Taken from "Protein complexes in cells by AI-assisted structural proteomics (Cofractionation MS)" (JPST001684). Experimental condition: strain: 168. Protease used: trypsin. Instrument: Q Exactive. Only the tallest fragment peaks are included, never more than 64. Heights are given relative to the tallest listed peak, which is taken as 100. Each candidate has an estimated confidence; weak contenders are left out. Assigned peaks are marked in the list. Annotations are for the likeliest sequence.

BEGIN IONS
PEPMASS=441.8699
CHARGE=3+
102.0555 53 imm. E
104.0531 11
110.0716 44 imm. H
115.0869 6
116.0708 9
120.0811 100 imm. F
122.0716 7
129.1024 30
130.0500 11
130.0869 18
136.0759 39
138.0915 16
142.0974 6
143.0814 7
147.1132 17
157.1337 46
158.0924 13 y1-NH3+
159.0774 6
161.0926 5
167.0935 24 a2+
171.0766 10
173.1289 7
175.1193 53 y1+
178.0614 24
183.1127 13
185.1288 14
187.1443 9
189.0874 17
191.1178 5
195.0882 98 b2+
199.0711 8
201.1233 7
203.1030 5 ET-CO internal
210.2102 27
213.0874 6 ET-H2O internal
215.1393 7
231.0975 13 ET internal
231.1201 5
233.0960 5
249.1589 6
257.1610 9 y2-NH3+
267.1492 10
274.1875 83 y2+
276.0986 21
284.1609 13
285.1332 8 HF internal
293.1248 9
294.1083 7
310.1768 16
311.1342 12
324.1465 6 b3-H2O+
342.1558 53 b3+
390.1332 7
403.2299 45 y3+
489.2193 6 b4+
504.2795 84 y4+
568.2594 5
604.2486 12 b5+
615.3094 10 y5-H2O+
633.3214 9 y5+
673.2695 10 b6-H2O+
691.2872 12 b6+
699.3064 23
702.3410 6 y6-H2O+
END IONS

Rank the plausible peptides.
GHFFDSETEVR
Chance of being right: 99%